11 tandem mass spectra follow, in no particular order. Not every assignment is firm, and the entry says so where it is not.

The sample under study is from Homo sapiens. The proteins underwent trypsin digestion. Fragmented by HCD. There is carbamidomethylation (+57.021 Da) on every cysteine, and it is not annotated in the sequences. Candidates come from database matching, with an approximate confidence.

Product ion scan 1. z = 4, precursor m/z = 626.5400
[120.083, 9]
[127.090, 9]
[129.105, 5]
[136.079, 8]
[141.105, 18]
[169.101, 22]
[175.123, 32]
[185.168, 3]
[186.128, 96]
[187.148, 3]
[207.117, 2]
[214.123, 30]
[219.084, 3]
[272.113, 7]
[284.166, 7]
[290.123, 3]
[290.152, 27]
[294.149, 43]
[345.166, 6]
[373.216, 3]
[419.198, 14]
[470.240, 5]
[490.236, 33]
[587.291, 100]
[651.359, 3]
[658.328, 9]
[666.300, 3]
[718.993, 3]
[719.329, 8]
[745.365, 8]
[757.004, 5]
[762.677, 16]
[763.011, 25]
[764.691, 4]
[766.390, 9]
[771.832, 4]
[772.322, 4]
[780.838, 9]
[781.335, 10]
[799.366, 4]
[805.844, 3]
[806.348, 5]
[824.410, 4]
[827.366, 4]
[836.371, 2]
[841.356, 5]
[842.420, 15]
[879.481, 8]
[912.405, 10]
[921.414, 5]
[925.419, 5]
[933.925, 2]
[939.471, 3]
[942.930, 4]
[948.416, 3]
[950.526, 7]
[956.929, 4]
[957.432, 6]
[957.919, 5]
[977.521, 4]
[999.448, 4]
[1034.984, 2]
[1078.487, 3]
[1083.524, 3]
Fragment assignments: 658.328 is y6 | 939.471 is y9 +PPS | 1083.524 is y11 +SG | 1078.487 is b10 | 490.236 is y10-17^2 | 120.083 is F immonium
Leading candidate: (ac)-NVMSAFGLTDDQVSGPPSAPAEDR 60%; else something else 40%
Measured neutral mass: 2502.131 Da

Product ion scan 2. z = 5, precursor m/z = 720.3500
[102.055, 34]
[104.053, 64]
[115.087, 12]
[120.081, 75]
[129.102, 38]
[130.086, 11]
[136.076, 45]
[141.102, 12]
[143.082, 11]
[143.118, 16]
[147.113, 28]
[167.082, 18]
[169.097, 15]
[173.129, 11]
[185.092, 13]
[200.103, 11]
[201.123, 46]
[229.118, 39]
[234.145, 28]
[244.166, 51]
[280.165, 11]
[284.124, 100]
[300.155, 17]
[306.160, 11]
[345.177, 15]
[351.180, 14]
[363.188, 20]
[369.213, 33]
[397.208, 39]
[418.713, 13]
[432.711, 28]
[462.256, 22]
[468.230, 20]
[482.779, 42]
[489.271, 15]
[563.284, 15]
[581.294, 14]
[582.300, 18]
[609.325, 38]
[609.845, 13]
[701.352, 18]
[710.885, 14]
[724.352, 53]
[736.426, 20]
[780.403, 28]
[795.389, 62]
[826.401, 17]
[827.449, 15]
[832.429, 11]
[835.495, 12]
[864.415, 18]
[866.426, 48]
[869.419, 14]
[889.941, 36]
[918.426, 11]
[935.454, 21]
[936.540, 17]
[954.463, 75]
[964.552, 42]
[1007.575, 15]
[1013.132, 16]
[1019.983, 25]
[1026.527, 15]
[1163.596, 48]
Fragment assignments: 147.113 is y1 +K | 234.145 is y2 +S | 363.188 is y3 +E | 462.256 is y4 +V | 609.325 is y5 +F | 724.352 is y6 +D | 795.389 is y7 +A | 866.426 is y8 +A | 1163.596 is y11 +PSL | 582.300 is y11^2 | 780.403 is y15^2 | 129.102 is y1-18 | 130.086 is y1-17 | 345.177 is y3-18 | 284.124 is int(PAD) | 300.155 is int(AEV) | 369.213 is int(PSLA) | 397.208 is int(PADL) | 581.294 is int(PADLPS) | 102.055 is E immonium | 104.053 is M immonium | 120.081 is F immonium
Leading candidate: (carb)-PLLEKSHCIAEVENDEMPADLPSLAADFVESK 90%
Mods: carbamylation on the N-terminus
Monoisotopic mass: 3596.7015 Da
Intensity explained: 48%
Source protein: Albumin (ALB, P02768)
Residues: 306-337
Taxon: Homo sapiens
Measured neutral mass: 3596.714 Da
Residues whose order the peaks leave open: P1-M17, P18-L21, P22-L24

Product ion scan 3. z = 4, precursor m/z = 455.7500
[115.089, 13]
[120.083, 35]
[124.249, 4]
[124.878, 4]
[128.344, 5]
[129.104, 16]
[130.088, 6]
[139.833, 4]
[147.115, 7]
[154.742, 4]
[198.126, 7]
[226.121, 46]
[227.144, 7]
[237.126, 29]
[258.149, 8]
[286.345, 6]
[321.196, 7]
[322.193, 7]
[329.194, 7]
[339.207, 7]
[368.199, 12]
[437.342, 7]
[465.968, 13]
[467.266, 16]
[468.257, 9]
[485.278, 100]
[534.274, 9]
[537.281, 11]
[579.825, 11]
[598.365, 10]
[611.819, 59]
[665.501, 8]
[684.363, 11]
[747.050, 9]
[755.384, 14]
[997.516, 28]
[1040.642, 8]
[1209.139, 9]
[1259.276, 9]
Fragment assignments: 147.115 is y1 +K | 537.281 is y4 +M(ox)KD | 755.384 is y6 +AF | 997.516 is y8 +LE | 611.819 is y10^2 +PQ | 258.149 is b2 +KE | 485.278 is b4 +QV | 598.365 is b5 +L | 129.104 is y1-18 | 130.088 is y1-17 | 368.199 is b3-18 | 467.266 is b4-18 | 339.207 is b6-18^2 | 198.126 is int(PQ-28) | 226.121 is int(PQ) | 120.083 is F immonium
Leading candidate: KEQVLPQLEAFM(ox)KDK 90%
Mods: oxidation on M12
Monoisotopic mass: 1818.9550 Da
Intensity explained: 65%
Source protein: UPF0415 protein C7orf25 (C7orf25, Q9BPX7)
Residues: 285-299
Taxon: Homo sapiens
Measured neutral mass: 1818.971 Da
Residues whose order the peaks leave open: K1-E2, Q3-V4, P6-Q7, L8-E9, A10-F11, M12-D14

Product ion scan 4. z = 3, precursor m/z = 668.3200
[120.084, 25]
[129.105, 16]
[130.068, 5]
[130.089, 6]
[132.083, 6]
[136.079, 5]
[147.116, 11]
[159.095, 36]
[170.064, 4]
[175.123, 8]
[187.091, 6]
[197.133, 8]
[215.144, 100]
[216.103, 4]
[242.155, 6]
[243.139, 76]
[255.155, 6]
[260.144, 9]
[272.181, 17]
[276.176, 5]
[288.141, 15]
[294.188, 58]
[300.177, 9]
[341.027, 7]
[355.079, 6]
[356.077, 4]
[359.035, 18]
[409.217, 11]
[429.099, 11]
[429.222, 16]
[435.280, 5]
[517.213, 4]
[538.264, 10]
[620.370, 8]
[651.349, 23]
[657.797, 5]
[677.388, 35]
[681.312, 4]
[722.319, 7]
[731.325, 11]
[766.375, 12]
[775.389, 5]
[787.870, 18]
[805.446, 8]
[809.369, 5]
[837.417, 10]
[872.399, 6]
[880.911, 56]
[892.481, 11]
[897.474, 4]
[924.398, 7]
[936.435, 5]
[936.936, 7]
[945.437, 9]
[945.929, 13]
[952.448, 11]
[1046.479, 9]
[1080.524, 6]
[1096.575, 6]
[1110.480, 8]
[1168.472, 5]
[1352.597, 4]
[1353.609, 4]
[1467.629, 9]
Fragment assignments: 175.123 is y1 +R | 435.280 is y3 +FL | 620.370 is y5 +GQ | 677.388 is y6 +G | 805.446 is y7 +Q | 892.481 is y8 +S | 1096.575 is y10 +GF | 242.155 is b2 +LQ | 775.389 is b7 | 945.437 is b9-18 | 120.084 is F immonium | 136.079 is Y immonium
Leading candidate: LQQGYNAMGFSQGGQFLR selected as M+1 80%; else LQ(deam)QGYNAMGFSQGGQFLR 5%; else something else 15%
Source protein: Palmitoyl-protein thioesterase 1 (PPT1, P50897)
Residues: 105-122
Taxon: Homo sapiens
Measured neutral mass: 2001.938 Da (M+1 peak)

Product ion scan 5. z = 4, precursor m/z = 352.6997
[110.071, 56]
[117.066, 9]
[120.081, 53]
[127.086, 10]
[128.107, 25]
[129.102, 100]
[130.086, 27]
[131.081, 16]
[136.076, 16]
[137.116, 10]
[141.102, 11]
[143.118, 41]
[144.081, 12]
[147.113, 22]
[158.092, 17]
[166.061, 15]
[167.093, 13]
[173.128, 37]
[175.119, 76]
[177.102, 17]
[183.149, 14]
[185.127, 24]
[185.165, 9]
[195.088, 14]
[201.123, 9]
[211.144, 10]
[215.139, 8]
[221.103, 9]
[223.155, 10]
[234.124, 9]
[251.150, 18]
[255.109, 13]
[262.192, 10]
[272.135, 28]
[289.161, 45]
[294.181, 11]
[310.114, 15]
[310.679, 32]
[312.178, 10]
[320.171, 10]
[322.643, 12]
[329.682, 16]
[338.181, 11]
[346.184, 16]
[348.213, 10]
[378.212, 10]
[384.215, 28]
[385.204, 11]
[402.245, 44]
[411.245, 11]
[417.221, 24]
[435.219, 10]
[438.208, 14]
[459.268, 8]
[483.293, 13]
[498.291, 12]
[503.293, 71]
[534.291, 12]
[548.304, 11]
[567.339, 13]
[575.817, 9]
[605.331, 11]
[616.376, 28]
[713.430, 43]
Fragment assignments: 175.119 is y1 +R | 289.161 is y2 +N | 402.245 is y3 +I | 503.293 is y4 +T | 616.376 is y5 +L | 713.430 is y6 +P | 575.817 is y10^2 | 384.215 is y10^3 | 158.092 is y1-17 | 272.135 is y2-17 | 348.213 is y6-18^2 | 117.066 is a2 | 310.114 is int(HGD) | 320.171 is int(SLH-18) | 338.181 is int(SLH) | 438.208 is int(HGDK) | 110.071 is H immonium
Leading candidate: GSLHGDKPLTINR 99%
Mods: none
Monoisotopic mass: 1406.7630 Da
Intensity explained: 38%
Source protein: Pro-interleukin-16 (IL16, Q14005)
Residues: 1253-1265
Taxon: Homo sapiens
Measured neutral mass: 1406.770 Da
Residues whose order the peaks leave open: G1-L3, H4-K7

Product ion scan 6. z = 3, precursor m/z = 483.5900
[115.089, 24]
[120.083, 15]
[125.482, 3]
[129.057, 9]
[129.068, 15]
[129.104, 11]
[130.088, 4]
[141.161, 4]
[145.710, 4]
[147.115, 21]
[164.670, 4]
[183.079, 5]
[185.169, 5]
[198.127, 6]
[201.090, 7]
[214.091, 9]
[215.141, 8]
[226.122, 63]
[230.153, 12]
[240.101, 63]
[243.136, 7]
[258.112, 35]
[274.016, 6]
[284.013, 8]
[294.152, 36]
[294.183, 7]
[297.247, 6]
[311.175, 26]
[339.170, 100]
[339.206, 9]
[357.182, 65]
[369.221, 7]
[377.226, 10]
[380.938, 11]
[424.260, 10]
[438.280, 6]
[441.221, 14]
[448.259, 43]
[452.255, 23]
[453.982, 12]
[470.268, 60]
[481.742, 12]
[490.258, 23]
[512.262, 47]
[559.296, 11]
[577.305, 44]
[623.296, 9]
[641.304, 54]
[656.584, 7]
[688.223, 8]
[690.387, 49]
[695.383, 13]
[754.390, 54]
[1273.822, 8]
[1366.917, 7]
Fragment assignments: 147.115 is y1 +K | 294.152 is y2 +M(ox) | 441.221 is y3 +F | 512.262 is y4 +A | 641.304 is y5 +E | 754.390 is y6 +L | 490.258 is y8^2 +PQ | 258.112 is b2 +EQ | 357.182 is b3 +V | 470.268 is b4 +L | 695.383 is b6 +PQ | 129.104 is y1-18 | 130.088 is y1-17 | 230.153 is y2-64 | 377.226 is y3-64 | 448.259 is y4-64 | 577.305 is y5-64 | 623.296 is y5-18 | 481.742 is y8-17^2 | 240.101 is b2-18 | 339.170 is b3-18 | 452.255 is b4-18 | 183.079 is int(EA-18) | 198.127 is int(PQ-28) | 201.090 is int(EA) | 215.141 is int(LE-28) | 226.122 is int(PQ) | 243.136 is int(LE) | 339.206 is int(LPQ) | 438.280 is int(QVLP) | 120.083 is F immonium
Leading candidate: EQVLPQLEAFM(ox)K 99%
Mods: oxidation on M11
Monoisotopic mass: 1447.7381 Da
Intensity explained: 77%
Source protein: UPF0415 protein C7orf25 (C7orf25, Q9BPX7)
Residues: 286-297
Taxon: Homo sapiens
Measured neutral mass: 1447.748 Da
Residues whose order the peaks leave open: E1-Q2, P5-Q6

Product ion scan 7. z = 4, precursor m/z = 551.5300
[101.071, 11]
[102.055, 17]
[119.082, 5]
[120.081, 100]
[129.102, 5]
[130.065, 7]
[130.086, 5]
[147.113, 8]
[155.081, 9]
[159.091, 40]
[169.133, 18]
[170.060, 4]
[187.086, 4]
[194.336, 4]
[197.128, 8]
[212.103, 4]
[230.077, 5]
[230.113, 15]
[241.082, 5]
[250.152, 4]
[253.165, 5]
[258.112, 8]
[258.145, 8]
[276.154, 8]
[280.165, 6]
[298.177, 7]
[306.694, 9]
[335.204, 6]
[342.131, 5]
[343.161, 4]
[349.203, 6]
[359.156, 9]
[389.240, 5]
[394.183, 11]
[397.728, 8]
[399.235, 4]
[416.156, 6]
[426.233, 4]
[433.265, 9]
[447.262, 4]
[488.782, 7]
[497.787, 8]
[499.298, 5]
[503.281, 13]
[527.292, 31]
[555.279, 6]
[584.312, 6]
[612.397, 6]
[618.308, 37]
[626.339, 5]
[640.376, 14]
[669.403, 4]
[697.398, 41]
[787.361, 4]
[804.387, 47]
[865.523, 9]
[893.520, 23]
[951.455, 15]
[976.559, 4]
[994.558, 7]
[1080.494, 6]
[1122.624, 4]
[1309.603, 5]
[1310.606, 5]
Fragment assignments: 147.113 is y1 +K | 276.154 is y2 +E | 389.240 is y3 +L | 503.281 is y4 +N | 618.308 is y5 +D | 804.387 is y6 +W | 951.455 is y7 +F | 1080.494 is y8 +E | 1309.603 is y10 +TQ | 399.235 is b3 +LRE | 527.292 is b4 +Q | 640.376 is b5 +L | 697.398 is b6 +G | 349.203 is b6^2 | 397.728 is b7^2 +P | 893.520 is b8 +V | 447.262 is b8^2 | 994.558 is b9 +T | 497.787 is b9^2 | 1122.624 is b10 +Q | 626.339 is b11^2 +E | 129.102 is y1-18 | 130.086 is y1-17 | 258.145 is y2-18 | 787.361 is y6-17 | 394.183 is y6-17^2 | 253.165 is b2-17 | 976.559 is b9-18 | 488.782 is b9-18^2 | 499.298 is a4 | 669.403 is a6 | 865.523 is a8 | 155.081 is int(GP) | 169.133 is int(PV-28) | 197.128 is int(PV) | 212.103 is int(TQ-18) | 230.077 is int(DN) | 230.113 is int(TQ) | 280.165 is int(PVT-18) | 298.177 is int(PVT) | 343.161 is int(DNL) | 359.156 is int(TQE) | 416.156 is int(WDN) | 426.233 is int(PVTQ) | 555.279 is int(PVTQE) | 101.071 is Q immonium | 102.055 is E immonium | 120.081 is F immonium | 159.091 is W immonium | 1310.606 is y10+i
Leading candidate: LREQLGPVTQEFWDNLEK selected as M+1 85%; else LREQLGPVTQ(deam)EFWDNLEK 5%
Mods: none
Monoisotopic mass: 2201.1117 Da
Intensity explained: 89%
Source protein: Apolipoprotein A-I (APOA1, P02647)
Residues: 84-101
Taxon: Homo sapiens
Measured neutral mass: 2202.091 Da (M+1 peak)
Residues whose order the peaks leave open: L1-E3

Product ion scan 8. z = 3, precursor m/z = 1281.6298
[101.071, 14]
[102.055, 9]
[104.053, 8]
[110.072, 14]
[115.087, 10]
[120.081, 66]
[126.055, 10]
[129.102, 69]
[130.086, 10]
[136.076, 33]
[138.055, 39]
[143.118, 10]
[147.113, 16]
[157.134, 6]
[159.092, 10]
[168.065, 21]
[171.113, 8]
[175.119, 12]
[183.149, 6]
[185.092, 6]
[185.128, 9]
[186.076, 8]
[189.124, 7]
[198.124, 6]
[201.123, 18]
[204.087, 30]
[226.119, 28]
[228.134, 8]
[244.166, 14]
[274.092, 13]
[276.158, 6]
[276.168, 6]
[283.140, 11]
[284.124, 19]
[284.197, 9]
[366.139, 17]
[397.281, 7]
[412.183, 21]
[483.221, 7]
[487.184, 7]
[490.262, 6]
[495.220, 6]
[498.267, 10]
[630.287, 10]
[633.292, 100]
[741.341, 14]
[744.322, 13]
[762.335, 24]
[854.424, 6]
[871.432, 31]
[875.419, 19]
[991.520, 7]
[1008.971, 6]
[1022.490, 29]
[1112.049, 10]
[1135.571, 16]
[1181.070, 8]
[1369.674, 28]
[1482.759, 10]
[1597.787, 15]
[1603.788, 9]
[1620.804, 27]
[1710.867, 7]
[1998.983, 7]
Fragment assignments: 147.113 is y1 +K | 276.158 is y2 +E | 633.292 is y5 +PME | 762.335 is y6 +E | 875.419 is y7 +L | 1022.490 is y8 +F | 1135.571 is y9 +L | 1369.674 is y11 +SF | 1482.759 is y12 +I | 1597.787 is y13 +D | 1710.867 is y14 +L | 1112.049 is y19^2 | 283.140 is b3 +GPQ | 412.183 is b4 +E | 483.221 is b5 +A | 630.287 is b6 +F | 1620.804 is b15 | 1181.070 is b22^2 | 129.102 is y1-18 | 130.086 is y1-17 | 744.322 is y6-18 | 1603.788 is b15-17 | 198.124 is int(PQ-28) | 201.123 is int(IS) | 226.119 is int(PQ) | 487.184 is int(EPME) | 101.071 is Q immonium | 102.055 is E immonium | 104.053 is M immonium | 110.072 is H immonium | 120.081 is F immonium
Leading candidate: GPQEAFPVHLDLTTNPQGETLDISFLFLEPMEEK 90%
Mods: none
Monoisotopic mass: 3841.8761 Da
Intensity explained: 61%
Source protein: Fetuin-B (FETUB, Q9UGM5)
Residues: 319-352
Taxon: Homo sapiens
Measured neutral mass: 3841.868 Da
Residues whose order the peaks leave open: G1-Q3, P7-N15, P16-T20, S24-F25, P30-E32

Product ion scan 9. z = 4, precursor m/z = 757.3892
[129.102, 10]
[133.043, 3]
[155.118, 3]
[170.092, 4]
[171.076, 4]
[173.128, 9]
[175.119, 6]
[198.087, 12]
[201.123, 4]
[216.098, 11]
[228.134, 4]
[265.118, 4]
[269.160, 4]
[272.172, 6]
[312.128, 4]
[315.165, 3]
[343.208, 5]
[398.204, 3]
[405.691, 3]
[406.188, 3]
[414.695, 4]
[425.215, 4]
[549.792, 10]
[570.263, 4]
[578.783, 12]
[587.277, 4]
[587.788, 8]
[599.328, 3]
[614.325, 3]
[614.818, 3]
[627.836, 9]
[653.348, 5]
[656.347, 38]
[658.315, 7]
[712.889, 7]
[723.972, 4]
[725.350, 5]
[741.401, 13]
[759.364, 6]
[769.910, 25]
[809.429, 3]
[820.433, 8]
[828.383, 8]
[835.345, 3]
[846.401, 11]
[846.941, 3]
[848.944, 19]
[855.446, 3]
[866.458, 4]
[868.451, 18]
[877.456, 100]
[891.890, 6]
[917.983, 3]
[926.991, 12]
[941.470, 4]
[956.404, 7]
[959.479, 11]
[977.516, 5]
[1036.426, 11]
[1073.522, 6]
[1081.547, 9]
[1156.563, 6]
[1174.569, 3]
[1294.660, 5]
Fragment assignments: 175.119 is y1 +R | 272.172 is y2 +P | 343.208 is y3 +A | 549.792 is y12^2 | 599.328 is y13^2 +V | 627.836 is y14^2 +G | 656.347 is y15^2 +G | 712.889 is y16^2 +I | 741.401 is y17^2 +G | 769.910 is y18^2 +G | 820.433 is y19^2 +T | 848.944 is y20^2 +G | 877.456 is y21^2 +G | 926.991 is y22^2 +V | 977.516 is y23^2 +T | 587.277 is b5 | 658.315 is b6 +A | 759.364 is b7 +T | 846.401 is b8 +S | 959.479 is b9 +L | 1073.522 is b10 +N | 1174.569 is b11 +T | 587.788 is b11^2 | 653.348 is y6-17 | 866.458 is y9-17 | 1081.547 is y12-17 | 1294.660 is y15-17 | 868.451 is y21-18^2 | 917.983 is y22-18^2 | 828.383 is b8-18 | 414.695 is b8-18^2 | 941.470 is b9-18 | 1156.563 is b11-18 | 578.783 is b11-18^2 | 173.128 is int(SL-28) | 198.087 is int(NT-18) | 201.123 is int(SL) | 216.098 is int(NT) | 228.134 is int(LN) | 315.165 is int(SLN)
Leading candidate: KSNEQATSLNTVGGTGGIGGVGGTGGVGNRAPR 99%
Mods: none
Monoisotopic mass: 3025.5289 Da
Intensity explained: 81%
Source protein: Multimerin-1 (MMRN1, Q13201)
Residues: 148-180
Taxon: Homo sapiens
Measured neutral mass: 3025.528 Da
Residues whose order the peaks leave open: K1-Q5, G22-R30

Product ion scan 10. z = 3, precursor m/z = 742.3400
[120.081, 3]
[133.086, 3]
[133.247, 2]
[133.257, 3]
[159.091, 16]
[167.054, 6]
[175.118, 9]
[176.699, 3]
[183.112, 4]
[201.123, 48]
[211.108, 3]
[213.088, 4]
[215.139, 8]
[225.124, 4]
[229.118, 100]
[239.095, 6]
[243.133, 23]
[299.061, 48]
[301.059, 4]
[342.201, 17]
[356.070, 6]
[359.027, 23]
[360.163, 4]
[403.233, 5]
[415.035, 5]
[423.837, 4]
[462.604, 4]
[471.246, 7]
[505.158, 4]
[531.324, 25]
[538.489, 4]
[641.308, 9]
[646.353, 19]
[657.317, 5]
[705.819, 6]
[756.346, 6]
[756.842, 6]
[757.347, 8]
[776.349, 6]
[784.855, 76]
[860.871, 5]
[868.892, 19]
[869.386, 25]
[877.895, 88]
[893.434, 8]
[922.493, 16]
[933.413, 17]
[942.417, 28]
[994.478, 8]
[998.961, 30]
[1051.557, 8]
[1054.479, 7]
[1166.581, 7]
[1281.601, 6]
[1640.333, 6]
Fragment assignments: 175.118 is y1 +R | 403.233 is y3 +VE | 531.324 is y4 +K | 646.353 is y5 +D | 922.493 is y7 +YL | 1051.557 is y8 +E | 1166.581 is y9 +D | 1281.601 is y10 +D | 641.308 is y10^2 | 705.819 is y11^2 +E | 756.346 is y12^2 +T | 784.855 is y13^2 +G | 877.895 is y14^2 +W | 942.417 is y15^2 +E | 998.961 is y16^2 +L | 229.118 is b2 +VE | 342.201 is b3 +L | 471.246 is b4 +E | 657.317 is b5 +W | 776.349 is y13-17^2 | 868.892 is y14-18^2 | 869.386 is y14-17^2 | 933.413 is y15-18^2 | 1054.479 is y17-18^2 | 211.108 is b2-18 | 201.123 is a2 | 215.139 is int(EL-28) | 225.124 is int(EL-18) | 243.133 is int(EL) | 159.091 is W immonium | 756.842 is y12^2+i | 757.347 is y12^2+2i
Leading candidate: VELEWGTEDDEYLDKVER 90%
Mods: none
Monoisotopic mass: 2224.0172 Da
Intensity explained: 80%
Source protein: Histone deacetylase 11 (HDAC11, Q96DB2)
Residues: 223-240
Taxon: Homo sapiens
Measured neutral mass: 2223.998 Da
Residues whose order the peaks leave open: V1-E2, Y12-L13, V16-E17

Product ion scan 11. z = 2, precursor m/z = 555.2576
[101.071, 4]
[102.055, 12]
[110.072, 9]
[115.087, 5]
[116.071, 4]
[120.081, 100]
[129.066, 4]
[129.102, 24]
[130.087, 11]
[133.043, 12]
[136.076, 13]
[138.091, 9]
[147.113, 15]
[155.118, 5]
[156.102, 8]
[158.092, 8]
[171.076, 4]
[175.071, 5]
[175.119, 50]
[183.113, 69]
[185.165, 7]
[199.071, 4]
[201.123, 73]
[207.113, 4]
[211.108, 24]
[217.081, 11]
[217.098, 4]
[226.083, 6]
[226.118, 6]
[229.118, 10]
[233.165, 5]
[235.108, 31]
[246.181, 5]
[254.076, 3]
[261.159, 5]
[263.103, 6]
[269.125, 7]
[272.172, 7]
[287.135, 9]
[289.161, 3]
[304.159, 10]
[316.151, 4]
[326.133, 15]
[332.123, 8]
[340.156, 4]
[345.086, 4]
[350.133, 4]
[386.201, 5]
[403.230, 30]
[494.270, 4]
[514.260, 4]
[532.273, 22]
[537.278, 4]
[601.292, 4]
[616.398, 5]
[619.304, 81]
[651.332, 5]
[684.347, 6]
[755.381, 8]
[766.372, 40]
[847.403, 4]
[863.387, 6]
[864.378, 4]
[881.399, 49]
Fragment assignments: 175.119 is y1 +R | 304.159 is y2 +E | 403.230 is y3 +V | 532.273 is y4 +E | 619.304 is y5 +S | 766.372 is y6 +F | 881.399 is y7 +D | 229.118 is b2 +Q(deam)V | 158.092 is y1-17 | 287.135 is y2-17 | 386.201 is y3-17 | 514.260 is y4-18 | 601.292 is y5-18 | 863.387 is y7-18 | 864.378 is y7-17 | 211.108 is b2-18 | 326.133 is b3-18 | 102.055 is a1 | 201.123 is a2 | 316.151 is a3 | 199.071 is int(SE-18) | 207.113 is int(FS-28) | 217.081 is int(SE) | 217.098 is int(FS-18) | 235.108 is int(FS) | 263.103 is int(DF) | 332.123 is int(DFS-18) | 350.133 is int(DFS) | 120.081 is F immonium
Leading candidate: Q(deam)VDFSEVER 99%
Mods: deamidation on Q1
Monoisotopic mass: 1108.5037 Da
Intensity explained: 68%
Source protein: Plasminogen activator inhibitor 1 (SERPINE1, P05121)
Residues: 146-154
Taxon: Homo sapiens
Measured neutral mass: 1108.501 Da
Residues whose order the peaks leave open: Q1-V2